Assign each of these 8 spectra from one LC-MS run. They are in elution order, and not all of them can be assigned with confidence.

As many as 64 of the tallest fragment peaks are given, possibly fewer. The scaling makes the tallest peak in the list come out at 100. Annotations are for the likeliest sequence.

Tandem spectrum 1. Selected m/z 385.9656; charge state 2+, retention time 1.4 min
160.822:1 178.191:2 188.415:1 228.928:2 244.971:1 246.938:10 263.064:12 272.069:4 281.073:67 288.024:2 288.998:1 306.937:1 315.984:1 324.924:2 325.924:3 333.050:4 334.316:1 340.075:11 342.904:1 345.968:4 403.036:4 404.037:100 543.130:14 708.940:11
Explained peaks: nothing assigned
Shortlist: no reliable match

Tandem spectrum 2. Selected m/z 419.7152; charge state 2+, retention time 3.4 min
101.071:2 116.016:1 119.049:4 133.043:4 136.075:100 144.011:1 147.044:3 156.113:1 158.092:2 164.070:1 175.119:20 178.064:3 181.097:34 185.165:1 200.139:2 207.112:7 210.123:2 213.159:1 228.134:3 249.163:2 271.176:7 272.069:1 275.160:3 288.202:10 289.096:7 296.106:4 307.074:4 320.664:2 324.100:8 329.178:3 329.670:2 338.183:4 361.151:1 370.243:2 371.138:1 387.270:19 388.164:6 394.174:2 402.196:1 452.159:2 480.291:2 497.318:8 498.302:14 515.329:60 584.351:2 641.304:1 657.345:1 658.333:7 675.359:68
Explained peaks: nothing assigned
Shortlist: no peptide assigned

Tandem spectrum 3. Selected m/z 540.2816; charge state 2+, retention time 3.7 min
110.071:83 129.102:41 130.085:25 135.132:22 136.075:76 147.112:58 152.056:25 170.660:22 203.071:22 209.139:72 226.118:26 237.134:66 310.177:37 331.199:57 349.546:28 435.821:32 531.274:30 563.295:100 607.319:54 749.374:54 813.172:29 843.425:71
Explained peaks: nothing assigned
Shortlist: unassigned

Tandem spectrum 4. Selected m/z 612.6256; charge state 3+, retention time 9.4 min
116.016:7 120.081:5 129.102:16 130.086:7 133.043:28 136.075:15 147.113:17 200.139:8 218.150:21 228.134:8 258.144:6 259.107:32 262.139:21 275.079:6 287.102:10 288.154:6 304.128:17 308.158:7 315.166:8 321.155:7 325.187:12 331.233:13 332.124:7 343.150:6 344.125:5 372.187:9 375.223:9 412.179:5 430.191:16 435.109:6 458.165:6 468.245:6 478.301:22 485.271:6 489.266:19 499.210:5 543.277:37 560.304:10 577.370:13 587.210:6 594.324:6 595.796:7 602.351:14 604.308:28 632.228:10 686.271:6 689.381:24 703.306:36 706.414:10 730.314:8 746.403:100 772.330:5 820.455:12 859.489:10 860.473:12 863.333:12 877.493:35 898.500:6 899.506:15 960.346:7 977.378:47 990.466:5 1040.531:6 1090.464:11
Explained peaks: nothing assigned
Shortlist: no confident match

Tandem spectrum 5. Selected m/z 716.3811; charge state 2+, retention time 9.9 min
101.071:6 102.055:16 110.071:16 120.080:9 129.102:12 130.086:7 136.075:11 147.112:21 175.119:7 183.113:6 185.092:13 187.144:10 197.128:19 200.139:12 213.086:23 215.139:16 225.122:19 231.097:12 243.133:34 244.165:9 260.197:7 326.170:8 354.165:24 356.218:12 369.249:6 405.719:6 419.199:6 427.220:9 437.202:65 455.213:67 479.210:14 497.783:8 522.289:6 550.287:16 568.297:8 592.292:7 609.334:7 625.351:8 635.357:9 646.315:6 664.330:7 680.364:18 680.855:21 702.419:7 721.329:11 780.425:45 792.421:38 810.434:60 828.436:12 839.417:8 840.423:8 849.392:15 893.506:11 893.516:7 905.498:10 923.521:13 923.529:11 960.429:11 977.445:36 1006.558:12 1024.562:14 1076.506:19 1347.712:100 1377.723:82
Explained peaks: nothing assigned
Shortlist: unknown

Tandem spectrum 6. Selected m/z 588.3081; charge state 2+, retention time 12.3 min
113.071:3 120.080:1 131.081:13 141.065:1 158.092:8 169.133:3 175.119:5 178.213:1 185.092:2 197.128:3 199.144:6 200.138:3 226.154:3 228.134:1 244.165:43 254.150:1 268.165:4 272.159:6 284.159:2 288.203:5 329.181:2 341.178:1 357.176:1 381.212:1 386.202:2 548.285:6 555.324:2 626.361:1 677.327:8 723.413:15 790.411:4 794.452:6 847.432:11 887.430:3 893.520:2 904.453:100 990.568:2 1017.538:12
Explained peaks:
175.119	y1 +R
847.432	y6
904.453	y7 +G
272.159	b3 +GIT
329.181	b4 +G
158.092	y1-NH3
887.430	y7-NH3
254.150	b3-H2O
244.165	a3
Shortlist:
#1 GITGMAQRWR [35%]

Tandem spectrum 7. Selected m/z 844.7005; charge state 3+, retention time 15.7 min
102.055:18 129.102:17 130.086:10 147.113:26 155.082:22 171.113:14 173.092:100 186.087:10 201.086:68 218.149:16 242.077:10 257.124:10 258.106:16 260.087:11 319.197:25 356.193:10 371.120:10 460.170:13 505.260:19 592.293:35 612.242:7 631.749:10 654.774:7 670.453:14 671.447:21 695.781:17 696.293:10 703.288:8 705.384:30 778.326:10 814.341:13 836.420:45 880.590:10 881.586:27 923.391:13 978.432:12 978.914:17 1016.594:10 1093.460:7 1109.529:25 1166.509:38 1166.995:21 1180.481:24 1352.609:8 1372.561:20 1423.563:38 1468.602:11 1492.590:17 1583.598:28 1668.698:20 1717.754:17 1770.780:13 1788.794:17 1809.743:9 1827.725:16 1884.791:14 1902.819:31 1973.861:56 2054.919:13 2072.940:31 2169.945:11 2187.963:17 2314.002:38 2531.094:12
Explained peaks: nothing assigned
Shortlist: no reliable match

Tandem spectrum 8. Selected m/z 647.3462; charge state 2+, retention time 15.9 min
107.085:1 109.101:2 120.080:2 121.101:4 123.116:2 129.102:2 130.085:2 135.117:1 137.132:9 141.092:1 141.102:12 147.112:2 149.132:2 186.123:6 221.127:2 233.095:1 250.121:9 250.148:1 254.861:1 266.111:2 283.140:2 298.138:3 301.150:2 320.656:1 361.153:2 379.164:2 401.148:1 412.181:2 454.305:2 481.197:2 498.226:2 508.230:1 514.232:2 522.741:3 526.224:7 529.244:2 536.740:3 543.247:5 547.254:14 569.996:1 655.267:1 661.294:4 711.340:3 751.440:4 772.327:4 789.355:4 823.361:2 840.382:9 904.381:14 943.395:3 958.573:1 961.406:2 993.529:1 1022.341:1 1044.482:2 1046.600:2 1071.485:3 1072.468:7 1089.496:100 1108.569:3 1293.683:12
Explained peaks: nothing assigned
Shortlist: no confident match

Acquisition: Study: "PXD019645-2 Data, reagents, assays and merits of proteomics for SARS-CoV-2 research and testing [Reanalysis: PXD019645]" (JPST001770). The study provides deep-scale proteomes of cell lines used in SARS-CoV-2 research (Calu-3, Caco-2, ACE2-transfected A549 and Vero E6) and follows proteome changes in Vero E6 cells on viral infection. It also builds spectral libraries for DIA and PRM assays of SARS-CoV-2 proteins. Enzymatic digestion was performed using trypsin. Data were collected on Orbitrap Fusion Lumos.